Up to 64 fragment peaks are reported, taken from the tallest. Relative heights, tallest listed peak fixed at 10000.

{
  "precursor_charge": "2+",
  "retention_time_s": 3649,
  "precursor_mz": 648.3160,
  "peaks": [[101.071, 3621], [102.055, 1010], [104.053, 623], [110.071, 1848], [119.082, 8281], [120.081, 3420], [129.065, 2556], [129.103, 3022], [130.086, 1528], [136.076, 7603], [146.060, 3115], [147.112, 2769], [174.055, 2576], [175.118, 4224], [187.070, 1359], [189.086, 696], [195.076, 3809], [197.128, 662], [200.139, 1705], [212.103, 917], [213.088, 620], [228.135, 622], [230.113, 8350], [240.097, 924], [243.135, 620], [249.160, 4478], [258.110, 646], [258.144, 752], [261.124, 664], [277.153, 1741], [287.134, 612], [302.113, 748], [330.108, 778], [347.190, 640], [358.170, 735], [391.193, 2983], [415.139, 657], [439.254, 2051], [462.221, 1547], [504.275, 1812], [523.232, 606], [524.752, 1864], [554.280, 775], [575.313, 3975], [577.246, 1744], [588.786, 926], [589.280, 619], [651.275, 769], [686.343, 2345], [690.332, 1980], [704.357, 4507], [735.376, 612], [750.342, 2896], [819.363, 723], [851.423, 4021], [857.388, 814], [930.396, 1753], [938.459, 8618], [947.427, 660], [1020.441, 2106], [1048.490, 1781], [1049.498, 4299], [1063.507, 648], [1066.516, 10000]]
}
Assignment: TQQSFEALSER (confidence 0.99)
Molecular formula: C54H86N16O21
Monoisotopic mass: 1294.6153 Da
Mass error: +1.6 ppm
Share of listed intensity explained: 47%
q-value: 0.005
Termini: one end was not made by the enzyme
Order taken from the database: T1-Q2, S9-E10
Peak annotations:
1066.52: y9
938.46: y8
230.11: b2
704.36: y6
1049.50: y9-17
175.12: y1
851.42: y7
575.31: y5
101.07: imm. Q
120.08: imm. F
391.19: y3
686.34: y6-18
524.75: y9-18^2
504.28: y4
102.06: imm. E
588.79: y10-18^2
212.10: b2-18
358.17: b3
213.09: b2-17
589.28: y10-17^2
287.13: y2-17

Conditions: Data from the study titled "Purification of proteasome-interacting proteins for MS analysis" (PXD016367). Derived from Homo sapiens. Recorded for this sample: strain: HCT116; material: cells; genotype: PSMD6-EGFP-3xFLAG knock-in (homozygous); treatment: formaldehyde cross-linking 0.2%; extract: anti-FLAG pull-down, FLAG peptide elution. Enzyme used for proteolysis: trypsin. Mass spectrometer Q Exactive, fragmentation HCD.